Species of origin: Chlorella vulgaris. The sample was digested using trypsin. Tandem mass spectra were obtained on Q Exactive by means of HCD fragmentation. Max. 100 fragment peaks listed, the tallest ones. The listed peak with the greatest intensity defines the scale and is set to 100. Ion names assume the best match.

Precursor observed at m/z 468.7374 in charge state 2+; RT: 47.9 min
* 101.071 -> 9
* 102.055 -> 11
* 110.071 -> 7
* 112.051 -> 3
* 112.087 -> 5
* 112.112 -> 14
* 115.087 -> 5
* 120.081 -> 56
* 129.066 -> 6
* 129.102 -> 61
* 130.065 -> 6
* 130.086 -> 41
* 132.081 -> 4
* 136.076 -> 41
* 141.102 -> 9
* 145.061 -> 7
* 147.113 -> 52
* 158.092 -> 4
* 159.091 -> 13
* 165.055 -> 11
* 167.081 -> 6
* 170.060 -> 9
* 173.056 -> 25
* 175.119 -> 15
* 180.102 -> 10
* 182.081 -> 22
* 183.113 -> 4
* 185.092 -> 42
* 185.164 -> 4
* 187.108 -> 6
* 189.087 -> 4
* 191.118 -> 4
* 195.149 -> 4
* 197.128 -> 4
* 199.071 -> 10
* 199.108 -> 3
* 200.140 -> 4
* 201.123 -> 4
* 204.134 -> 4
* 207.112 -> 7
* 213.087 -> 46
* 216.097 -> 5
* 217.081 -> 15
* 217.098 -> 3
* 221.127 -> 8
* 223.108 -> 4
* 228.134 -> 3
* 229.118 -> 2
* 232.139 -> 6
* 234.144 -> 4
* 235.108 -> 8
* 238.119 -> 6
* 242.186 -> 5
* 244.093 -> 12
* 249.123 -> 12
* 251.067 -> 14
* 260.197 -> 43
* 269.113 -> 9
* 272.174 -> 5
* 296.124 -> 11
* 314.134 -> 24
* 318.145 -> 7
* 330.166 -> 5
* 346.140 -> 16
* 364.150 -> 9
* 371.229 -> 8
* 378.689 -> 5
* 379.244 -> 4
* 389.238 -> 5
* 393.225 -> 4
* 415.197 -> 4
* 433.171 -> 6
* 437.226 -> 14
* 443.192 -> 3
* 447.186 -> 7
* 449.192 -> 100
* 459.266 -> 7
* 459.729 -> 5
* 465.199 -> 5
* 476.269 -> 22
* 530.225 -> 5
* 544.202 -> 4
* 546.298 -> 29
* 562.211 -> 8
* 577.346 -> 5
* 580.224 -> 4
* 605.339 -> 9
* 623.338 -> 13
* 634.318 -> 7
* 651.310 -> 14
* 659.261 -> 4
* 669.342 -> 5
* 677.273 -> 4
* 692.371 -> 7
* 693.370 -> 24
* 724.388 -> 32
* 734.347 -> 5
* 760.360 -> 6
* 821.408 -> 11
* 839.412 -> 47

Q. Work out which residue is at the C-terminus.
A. It is lysine (K).

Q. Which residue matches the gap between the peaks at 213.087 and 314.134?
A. Observed 101.047, residue mass 101.048, matched to threonine (T).

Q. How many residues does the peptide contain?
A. It has 8 residues.

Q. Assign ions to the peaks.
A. y1-H2O at 129.102; Imm-F at 120.081; y1 at 147.113; y7 at 839.412; b2 at 213.087; y2 at 260.197; a2 at 185.092; y1-NH3 at 130.086; y6 at 724.388; b3 at 314.134; y4 at 476.269; internal DTF-H2O at 346.140; y5 at 623.338; Imm-E at 102.055; b3-H2O at 296.124; y7-H2O at 821.408; internal DTF at 364.150; y3-H2O at 371.229; internal TFSE at 465.199; prec-H2O^2+ at 459.729; y2-H2O at 242.186; internal SEL at 330.166; y3 at 389.238; b5-H2O at 530.225; b6 at 677.273; b6-H2O at 659.261; b4-H2O at 443.192

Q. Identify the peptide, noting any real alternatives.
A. PDTFSELK - firm, 99%

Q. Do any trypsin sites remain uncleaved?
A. The peptide contains none.